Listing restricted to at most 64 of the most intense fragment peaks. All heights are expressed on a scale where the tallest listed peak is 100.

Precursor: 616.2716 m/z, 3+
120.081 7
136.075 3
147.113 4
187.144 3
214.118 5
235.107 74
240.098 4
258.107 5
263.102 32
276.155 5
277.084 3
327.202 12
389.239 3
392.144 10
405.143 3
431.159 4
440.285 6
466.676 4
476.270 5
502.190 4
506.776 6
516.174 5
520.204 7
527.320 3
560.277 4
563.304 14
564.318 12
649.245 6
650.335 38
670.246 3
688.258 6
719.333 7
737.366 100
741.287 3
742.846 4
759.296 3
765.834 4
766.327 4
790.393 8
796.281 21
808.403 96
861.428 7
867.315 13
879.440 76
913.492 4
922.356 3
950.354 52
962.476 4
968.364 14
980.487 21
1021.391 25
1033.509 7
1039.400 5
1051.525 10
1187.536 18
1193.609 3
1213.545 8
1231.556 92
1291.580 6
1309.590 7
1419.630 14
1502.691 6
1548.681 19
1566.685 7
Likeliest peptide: DFEQEM(+15.99)ATAASSSSLEK 99%
Mods: oxidation on M6
Calculated monoisotopic mass: 1845.7938 Da
Precursor error: -0.5 ppm
Intensity explained: 72%
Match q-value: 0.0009
Neutral mass: 1845.793 Da
Order not fixed by the main ion series: D1-F2
Explained peaks: 147.11 = y1+, 276.16 = y2+, 389.24 = y3+, 476.27 = y4+, 563.30 = y5+, 650.34 = y6+, 737.37 = y7+, 808.40 = y8+, 879.44 = y9+, 980.49 = y10+, 1051.53 = y11+, 263.10 = b2+, 392.14 = b3+, 520.20 = b4+, 649.25 = b5+, 796.28 = b6+, 867.32 = b7+, 968.36 = b8+, 1039.40 = b9+, 790.39 = y8-H2O+, 861.43 = y9-H2O+, 962.48 = y10-H2O+, 1033.51 = y11-H2O+, 1309.59 = y13-H2O+, 719.33 = y14-H2O++, 1566.69 = y15-H2O+, 502.19 = b4-H2O+, 950.35 = b8-H2O+, 1021.39 = b9-H2O+, 235.11 = a2+, 240.10 = internal EQ-H2O, 258.11 = internal EQ, 277.08 = internal EM(+15.99), 405.14 = internal QEM(+15.99), 120.08 = imm(F)

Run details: The sample was taken from Mus musculus. Conditions of this sample: material: CD4+ effector T cells; extract: Strep-Tactin affinity purification of PD-1 complexes. The enzyme used for digestion was trypsin. Measurements were performed with Orbitrap Fusion Lumos as the instrument. Peaks come from MaxQuant's processed lists, in which most multiply charged fragments are given as 1+.